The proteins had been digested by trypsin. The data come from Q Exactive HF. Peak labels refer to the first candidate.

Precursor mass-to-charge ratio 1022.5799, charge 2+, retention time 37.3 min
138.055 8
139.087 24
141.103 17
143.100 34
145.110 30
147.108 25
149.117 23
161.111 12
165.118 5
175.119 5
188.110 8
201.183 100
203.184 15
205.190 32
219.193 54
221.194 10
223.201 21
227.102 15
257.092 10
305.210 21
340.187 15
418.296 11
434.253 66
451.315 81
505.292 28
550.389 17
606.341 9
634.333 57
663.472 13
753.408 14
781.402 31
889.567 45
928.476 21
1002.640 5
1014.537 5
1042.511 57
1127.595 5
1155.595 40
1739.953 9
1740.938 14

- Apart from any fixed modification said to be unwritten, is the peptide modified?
  Yes, it is modified: an iTRAQ 8-plex tag on the N-terminus and an iTRAQ 8-plex tag on K12.

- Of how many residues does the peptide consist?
  12 residues in total.

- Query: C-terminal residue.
  K, lysine.

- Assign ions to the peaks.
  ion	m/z
y1	451.315
y2	550.389
y3	663.472
y5	889.567
y6	1002.640
b1	434.253
b2	505.292
b3	634.333
b4	781.402
b5	928.476
b6	1042.511
b7	1155.595
a3	606.341
a4	753.408
a7	1127.595
internal PE	227.102
internal LPE	340.187
tag ion	305.210

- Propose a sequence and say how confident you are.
  1) (+304.21)-EAEFFNLPELVK(+304.21) - 99%

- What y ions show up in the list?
  y1, y2, y3, y5 and y6.

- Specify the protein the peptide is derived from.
  Potassium channel tetramerisation domain containing 12b (A0A3Q1G2T7), residues 99 to 110.

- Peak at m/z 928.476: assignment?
  m/z 928.476 is labelled b5, which refers to the first 5 residues (EAEFF), charge 1+.